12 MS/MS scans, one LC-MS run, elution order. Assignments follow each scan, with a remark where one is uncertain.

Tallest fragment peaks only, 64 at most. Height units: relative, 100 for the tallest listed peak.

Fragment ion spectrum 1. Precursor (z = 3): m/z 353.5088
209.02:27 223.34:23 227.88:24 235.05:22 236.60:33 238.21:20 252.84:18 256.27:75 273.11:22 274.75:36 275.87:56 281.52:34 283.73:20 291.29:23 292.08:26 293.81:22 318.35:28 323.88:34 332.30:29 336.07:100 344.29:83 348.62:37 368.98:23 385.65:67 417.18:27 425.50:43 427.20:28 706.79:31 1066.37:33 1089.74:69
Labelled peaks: no assignments
Best hit: no peptide assigned
Observed mass: 1057.505 Da

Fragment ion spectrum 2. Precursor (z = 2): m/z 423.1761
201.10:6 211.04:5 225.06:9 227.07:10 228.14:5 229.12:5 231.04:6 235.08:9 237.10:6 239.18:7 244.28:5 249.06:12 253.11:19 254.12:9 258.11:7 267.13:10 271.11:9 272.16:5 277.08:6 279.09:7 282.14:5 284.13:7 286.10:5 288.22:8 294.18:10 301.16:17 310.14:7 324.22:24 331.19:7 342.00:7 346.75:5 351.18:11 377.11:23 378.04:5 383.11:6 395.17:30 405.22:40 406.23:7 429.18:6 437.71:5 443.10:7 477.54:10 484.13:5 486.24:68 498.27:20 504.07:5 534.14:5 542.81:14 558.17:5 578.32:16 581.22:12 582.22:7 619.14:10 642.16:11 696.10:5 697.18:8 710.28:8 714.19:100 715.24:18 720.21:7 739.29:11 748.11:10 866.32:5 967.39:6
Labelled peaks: no assignments
Best hit: no reliable match
Observed mass: 844.338 Da

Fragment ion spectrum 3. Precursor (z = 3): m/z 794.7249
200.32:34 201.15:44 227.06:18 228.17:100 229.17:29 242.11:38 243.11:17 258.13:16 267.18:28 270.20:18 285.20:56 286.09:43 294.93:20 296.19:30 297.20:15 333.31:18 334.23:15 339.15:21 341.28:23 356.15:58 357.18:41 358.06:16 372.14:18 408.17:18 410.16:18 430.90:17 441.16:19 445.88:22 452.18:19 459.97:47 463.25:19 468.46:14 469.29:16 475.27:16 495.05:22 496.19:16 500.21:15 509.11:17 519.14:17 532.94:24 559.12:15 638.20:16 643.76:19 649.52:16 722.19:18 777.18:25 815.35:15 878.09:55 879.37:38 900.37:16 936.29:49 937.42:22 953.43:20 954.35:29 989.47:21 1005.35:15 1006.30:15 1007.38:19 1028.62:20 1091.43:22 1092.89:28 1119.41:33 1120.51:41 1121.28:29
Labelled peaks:
201.15,b2
228.17,y2-H2O
410.16,b7^2
459.97,b8^2
475.27,b4
638.20,b12^2
722.19,b6
879.37,b17^2
900.37,b8-H2O
936.29,y8
937.42,y8+i
954.35,y18^2
989.47,a9
1091.43,y20^2 or y10-NH3
Best hit: AEHHSC(cam)PVVLGSATPTLESYAR
Confidence: 80%
Observed mass: 2381.153 Da

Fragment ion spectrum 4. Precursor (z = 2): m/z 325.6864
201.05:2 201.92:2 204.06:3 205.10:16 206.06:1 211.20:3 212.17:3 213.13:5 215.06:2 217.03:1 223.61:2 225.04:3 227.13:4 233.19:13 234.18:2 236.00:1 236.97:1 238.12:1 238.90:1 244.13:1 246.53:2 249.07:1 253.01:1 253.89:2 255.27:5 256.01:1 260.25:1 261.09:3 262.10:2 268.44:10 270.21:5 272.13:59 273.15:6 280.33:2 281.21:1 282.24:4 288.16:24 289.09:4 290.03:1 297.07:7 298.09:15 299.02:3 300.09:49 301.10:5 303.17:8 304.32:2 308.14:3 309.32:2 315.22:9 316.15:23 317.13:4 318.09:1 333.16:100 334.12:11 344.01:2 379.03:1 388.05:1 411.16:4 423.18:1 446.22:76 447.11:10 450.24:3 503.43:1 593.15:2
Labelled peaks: no assignments
Best hit: unknown
Observed mass: 649.358 Da

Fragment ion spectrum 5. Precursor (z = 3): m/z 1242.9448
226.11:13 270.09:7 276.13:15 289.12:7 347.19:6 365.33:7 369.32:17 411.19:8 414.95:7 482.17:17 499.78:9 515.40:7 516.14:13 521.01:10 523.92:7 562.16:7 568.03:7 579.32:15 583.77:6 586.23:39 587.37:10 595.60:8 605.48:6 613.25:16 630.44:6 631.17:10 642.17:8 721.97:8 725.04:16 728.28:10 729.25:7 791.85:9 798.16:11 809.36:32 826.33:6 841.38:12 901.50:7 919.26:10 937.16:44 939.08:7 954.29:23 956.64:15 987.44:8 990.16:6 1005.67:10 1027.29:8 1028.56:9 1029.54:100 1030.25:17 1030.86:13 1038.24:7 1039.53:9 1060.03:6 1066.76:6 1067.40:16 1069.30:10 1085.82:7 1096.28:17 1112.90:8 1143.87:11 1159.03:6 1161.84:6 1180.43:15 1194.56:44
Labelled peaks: no assignments
Best hit: none found
Observed mass: 3725.813 Da

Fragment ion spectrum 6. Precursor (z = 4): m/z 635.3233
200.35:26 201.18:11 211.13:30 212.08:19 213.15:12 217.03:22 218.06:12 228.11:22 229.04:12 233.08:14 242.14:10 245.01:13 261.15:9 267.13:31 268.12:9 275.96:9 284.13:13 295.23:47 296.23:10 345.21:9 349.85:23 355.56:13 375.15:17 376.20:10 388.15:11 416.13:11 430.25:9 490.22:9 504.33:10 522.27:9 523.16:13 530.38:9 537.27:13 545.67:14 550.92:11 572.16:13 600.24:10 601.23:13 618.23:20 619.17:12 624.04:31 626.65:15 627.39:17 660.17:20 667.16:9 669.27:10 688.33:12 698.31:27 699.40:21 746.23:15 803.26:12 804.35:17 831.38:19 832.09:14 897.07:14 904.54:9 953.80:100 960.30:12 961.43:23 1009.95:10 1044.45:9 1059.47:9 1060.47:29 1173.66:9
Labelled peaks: no assignments
Best hit: unassigned
Observed mass: 2537.264 Da

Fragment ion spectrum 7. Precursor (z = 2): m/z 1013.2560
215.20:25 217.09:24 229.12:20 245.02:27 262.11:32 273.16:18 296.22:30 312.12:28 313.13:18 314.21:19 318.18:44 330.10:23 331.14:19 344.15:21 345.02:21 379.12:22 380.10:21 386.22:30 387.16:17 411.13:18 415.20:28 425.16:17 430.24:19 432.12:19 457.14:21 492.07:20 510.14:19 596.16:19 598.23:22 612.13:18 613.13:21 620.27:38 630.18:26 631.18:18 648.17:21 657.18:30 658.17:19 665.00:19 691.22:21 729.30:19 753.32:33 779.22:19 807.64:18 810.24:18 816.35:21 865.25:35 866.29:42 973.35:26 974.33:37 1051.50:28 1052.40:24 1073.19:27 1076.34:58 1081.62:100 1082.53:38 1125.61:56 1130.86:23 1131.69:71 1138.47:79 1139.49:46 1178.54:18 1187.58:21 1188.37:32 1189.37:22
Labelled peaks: no assignments
Best hit: none found
Observed mass: 2024.497 Da

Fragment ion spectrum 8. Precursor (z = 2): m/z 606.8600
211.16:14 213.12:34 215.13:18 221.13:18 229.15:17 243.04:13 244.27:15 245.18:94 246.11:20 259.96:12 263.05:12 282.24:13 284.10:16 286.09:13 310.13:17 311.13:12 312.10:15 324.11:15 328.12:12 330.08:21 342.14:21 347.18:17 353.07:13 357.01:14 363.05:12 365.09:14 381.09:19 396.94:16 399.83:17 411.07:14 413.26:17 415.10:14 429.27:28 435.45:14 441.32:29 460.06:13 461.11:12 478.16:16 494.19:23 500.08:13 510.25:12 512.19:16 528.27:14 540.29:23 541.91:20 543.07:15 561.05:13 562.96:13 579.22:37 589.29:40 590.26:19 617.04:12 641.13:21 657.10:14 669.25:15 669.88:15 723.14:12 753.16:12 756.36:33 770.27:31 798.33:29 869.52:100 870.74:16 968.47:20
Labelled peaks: no assignments
Best hit: unidentified
Observed mass: 1211.705 Da

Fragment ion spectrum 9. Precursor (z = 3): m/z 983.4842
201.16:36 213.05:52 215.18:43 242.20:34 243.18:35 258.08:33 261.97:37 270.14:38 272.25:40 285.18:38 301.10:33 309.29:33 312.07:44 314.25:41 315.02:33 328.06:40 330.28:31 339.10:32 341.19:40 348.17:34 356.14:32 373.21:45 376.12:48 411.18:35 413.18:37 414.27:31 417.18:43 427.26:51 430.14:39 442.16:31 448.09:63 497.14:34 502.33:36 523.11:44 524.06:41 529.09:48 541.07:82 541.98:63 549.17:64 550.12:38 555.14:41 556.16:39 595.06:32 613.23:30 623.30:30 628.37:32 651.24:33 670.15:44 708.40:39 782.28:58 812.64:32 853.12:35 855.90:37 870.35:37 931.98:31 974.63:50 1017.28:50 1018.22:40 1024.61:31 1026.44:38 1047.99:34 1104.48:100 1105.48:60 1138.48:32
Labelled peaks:
261.97,y2
328.06,a3
356.14,b3
448.09,y3
541.07,b5
549.17,y4
782.28,b7
1017.28,y8
1018.22,y8+i
1104.48,y9
1105.48,y9+i
Best hit: EIINAQISPVFGPDYSISGFTYTWDK
Confidence: 90%
Mass error: +0.9 ppm | Explained intensity: 24% | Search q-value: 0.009 | Observed mass: 2947.431 Da

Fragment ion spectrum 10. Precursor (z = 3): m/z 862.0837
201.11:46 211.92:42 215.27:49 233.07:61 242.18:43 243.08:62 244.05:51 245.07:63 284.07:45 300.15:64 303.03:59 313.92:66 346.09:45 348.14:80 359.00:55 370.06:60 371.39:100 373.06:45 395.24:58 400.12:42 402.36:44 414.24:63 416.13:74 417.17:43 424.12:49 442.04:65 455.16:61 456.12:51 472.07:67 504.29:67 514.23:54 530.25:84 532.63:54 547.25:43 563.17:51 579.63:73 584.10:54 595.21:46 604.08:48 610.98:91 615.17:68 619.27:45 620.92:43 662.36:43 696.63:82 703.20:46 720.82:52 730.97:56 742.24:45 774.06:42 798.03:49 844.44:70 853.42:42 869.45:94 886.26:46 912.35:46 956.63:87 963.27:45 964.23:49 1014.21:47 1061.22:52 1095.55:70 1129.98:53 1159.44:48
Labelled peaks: no assignments
Best hit: no peptide assigned
Observed mass: 2583.229 Da

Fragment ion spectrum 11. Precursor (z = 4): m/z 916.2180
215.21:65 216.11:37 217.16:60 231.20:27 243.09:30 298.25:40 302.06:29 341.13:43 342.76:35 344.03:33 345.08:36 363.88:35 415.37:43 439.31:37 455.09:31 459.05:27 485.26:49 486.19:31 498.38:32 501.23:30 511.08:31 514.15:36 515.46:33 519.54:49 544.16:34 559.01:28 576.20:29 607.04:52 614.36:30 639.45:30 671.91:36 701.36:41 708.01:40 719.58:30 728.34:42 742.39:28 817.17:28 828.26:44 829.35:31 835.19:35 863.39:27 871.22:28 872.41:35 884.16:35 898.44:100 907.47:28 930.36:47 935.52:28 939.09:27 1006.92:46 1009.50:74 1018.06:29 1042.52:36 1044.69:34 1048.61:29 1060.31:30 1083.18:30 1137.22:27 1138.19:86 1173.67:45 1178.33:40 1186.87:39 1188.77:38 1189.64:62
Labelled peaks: no assignments
Best hit: no peptide assigned
Observed mass: 3660.843 Da

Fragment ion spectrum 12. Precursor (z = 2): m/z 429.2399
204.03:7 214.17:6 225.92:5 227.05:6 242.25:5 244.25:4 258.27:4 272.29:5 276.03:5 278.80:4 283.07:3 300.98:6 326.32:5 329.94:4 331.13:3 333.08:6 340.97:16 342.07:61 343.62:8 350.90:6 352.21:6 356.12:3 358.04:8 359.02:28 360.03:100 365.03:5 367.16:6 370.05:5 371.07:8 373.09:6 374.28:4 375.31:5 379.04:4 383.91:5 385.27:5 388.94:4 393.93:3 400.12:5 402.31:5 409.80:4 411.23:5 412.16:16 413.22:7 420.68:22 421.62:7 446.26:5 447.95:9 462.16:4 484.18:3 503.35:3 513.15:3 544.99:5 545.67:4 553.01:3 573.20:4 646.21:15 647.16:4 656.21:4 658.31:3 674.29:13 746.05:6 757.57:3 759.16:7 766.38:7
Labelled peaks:
225.92,b2-H2O
227.05,b2-NH3
333.08,y3
340.97,b3
412.16,b4
446.26,y4
Best hit: ENPALSVK
Confidence: 50%
Observed mass: 856.465 Da

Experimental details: Sample from Bacillus subtilis subsp. subtilis NCIB 3610 = ATCC 6051 = DSM 10. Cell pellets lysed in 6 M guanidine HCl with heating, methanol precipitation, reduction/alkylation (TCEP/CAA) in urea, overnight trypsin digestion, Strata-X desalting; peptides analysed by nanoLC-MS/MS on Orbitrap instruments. Conditions of this sample: strain: NCIB 3610; material: pellicle biofilm cells; time: 32 h. Proteolysis: trypsin. The fragmentation method was HCD. Fragment tolerance: 0.5 m/z.